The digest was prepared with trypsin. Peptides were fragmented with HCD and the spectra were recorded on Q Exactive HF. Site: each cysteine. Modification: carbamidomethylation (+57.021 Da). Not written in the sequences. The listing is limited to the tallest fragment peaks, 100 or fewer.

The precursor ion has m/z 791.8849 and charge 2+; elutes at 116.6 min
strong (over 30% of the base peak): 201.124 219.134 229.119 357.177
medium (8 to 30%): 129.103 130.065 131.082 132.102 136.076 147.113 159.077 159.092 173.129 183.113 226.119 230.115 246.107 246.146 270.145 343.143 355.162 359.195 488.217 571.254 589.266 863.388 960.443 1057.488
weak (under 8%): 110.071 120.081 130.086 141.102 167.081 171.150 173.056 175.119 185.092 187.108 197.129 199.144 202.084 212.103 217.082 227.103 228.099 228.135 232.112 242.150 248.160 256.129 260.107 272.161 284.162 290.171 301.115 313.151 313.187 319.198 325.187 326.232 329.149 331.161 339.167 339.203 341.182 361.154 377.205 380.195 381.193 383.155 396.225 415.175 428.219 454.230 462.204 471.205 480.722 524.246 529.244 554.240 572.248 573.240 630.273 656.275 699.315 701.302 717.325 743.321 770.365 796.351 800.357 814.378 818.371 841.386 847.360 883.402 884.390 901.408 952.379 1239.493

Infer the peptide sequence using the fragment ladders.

The 2+ precursor ion, m/z 791.8849, has neutral mass 1581.755 Da.

From the C-terminus, the y series, with water plus one proton (19.018) as its origin:
y1 132.102: +113.084 = L/I
y2 219.134: +87.032 = S
y3 290.171: +71.037 = A
y4 377.205: +87.034 = S
Gap from the last y ion to MH+: 1205.56 = residues left unassigned

Starting from a proton (1.007), the b series reads from the N-terminus:
b2 229.119: +228.112 = a gap, perhaps D + L/I, or E + V, or M + P
b3 357.177: +128.058 = Q
b4 488.217: +131.040 = M
b5 589.266: +101.049 = T
b6 717.325: +128.059 = Q
b7 818.371: +101.046 = T

Joining the ladders at b 818.371 and y 377.205: 388.19 = residues left unassigned

Result: (228.112 Da)QMTQT(388.19 Da)SASL, incomplete where a mass is shown. L = Leu or Ile.

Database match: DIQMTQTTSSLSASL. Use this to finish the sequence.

DI accounts for the 228.112 gap (calc. 228.111).
TSSL accounts for the 388.19 gap (calc. 388.196).
Its calculated mass is 1581.756 Da, and the precursor gives 1581.755.

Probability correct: 99%
Peak identities: 131.082: SA-CO internal, 132.102: y1, 159.077: SA internal, 201.124: a2, 212.103: TQ-H2O internal, 219.134: y2, 228.099: SAS-H2O internal, 229.119: b2, 230.115: TQ internal, 232.112: QM-CO internal, 242.150: IQ internal, 246.107: SAS internal, 260.107: QM internal, 272.161: y3-H2O, 290.171: y3, 313.151: TQT-H2O internal, 331.161: TQT internal, 339.167: b3-H2O, 343.143: QMT-H2O internal, 357.177: b3, 359.195: y4-H2O, 361.154: QMT internal, 377.205: y4, 462.204: MTQT internal, 488.217: b4, 571.254: b5-H2O, 589.266: b5, 699.315: b6-H2O, 717.325: b6, 800.357: b7-H2O, 818.371: b7, 901.408: b8-H2O